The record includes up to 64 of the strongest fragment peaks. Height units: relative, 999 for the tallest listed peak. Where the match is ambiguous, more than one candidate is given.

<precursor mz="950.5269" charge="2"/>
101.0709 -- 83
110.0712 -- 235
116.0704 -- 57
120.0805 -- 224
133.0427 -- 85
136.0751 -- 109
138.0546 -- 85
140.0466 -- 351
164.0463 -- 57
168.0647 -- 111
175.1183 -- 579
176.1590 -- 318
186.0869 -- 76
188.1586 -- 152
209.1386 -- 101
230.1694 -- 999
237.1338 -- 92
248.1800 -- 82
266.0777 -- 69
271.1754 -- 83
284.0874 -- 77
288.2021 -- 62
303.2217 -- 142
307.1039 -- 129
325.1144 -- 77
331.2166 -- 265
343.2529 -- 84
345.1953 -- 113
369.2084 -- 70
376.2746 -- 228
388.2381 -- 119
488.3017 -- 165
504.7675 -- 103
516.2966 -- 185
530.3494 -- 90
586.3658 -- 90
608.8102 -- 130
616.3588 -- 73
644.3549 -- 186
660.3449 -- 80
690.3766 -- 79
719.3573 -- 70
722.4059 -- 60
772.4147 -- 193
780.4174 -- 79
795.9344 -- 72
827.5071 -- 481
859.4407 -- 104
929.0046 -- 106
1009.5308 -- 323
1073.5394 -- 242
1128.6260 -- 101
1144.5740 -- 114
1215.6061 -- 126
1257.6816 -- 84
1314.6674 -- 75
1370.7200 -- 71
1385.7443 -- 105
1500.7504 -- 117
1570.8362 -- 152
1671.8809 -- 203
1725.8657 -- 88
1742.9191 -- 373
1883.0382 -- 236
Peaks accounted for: 175.1183 is y1 +R; 288.2021 is y2 +L; 586.3658 is y5 +ANI; 827.5071 is y8 +AAV; 1128.6260 is y11 +SVD; 331.2166 is b1 +[TMT6plex]-T; 388.2381 is b2 +G; 516.2966 is b3 +Q; 644.3549 is b4 +Q; 772.4147 is b5 +Q; 859.4407 is b6 +S; 1073.5394 is b8 +VD; 1144.5740 is b9 +A; 1215.6061 is b10 +A; 271.1754 is y2-NH3; 303.2217 is a1; 488.3017 is a3; 616.3588 is a4; 101.0709 is imm. Q; 230.1694 is cleaved tag
Peptide call: [TMT6plex]-TGQQQSVDAAVANILR
Posterior probability: 0.99
Modifications: a TMT 6/10/11-plex tag on the N-terminus | Formula: C77[13C]4H139N24[15N]O27 | Precursor error: +0.8 ppm | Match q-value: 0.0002 | Protein's organism: Nematostella vectensis | Precursor neutral mass: 1899.039 Da | Order not shown by the fragments: V7-D8, A12-I14

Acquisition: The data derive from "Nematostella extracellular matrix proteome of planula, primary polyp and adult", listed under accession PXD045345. Organism of origin: Nematostella vectensis. The proteins underwent trypsin digestion. Acquisition instrument: Q Exactive.